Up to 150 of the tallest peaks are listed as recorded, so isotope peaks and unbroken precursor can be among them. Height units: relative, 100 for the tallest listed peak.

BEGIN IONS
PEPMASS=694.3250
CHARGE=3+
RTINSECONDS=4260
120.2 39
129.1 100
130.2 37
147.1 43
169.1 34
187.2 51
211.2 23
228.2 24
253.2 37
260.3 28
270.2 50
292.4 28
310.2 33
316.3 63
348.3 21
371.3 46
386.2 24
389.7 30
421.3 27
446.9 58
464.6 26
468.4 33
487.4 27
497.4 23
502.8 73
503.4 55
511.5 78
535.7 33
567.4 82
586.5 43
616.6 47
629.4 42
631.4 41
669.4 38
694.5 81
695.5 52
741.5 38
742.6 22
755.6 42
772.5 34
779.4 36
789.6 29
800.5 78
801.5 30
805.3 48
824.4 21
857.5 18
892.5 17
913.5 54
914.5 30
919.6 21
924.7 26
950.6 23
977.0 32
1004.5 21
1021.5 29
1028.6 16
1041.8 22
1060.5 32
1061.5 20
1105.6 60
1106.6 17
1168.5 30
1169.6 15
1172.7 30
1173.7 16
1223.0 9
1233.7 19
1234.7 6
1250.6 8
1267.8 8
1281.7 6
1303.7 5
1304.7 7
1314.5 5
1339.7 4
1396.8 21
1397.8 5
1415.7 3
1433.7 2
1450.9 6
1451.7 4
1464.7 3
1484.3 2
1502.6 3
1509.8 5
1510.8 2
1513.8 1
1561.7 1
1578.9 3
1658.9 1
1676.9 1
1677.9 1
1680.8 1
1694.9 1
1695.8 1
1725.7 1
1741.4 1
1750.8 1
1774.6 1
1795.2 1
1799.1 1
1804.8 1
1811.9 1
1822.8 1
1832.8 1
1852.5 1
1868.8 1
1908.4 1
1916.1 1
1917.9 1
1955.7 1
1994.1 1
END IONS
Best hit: HEHVQFNEFLMMDIYK
Assignment confidence: 99%
Other candidates: n/a
Formula: C95H137N23O26S2
Intensity explained: 40%
Bonds covered: 12 of 15
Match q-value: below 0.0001
Peak annotations: 129.1 -> y1-H2O, 511.5 -> b8++, 800.5 -> y6, 316.3 -> b5++, 446.9 -> b7++, 503.4 -> b4, 913.5 -> y7, 147.1 -> y1, 631.4 -> b5, 120.2 -> Imm-F, 669.4 -> y5, 772.5 -> b12++, 310.2 -> y2, 1060.5 -> y8, 1168.5 -> b9, 801.5 -> y6 M+1, 389.7 -> b6++, 1172.7 -> y9-NH3, 914.5 -> y7 M+1, 1021.5 -> b8, 386.2 -> b3-H2O, 1061.5 -> y8 M+1, 892.5 -> b7, 1173.7 -> y9-NH3 M+1, 1169.6 -> b9 M+1, 1281.7 -> b10, 1450.9 -> y11, 1303.7 -> y10, 1451.7 -> y11 M+1, 1578.9 -> y12, 1433.7 -> y11-NH3, 1677.9 -> y13

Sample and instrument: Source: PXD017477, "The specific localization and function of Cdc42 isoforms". The sample was obtained from Homo sapiens. Experimental condition: strain: HEK; material: cell lysate; extract: GFP-Trap immunoprecipitation, on-bead trypsin/LysC digest; time: 2 days after transfection. Peptides were generated by digestion with trypsin. The measurements used Orbitrap Fusion as the mass spectrometer and HCD for fragmentation. Fragment m/z values are accurate only to about 0.5.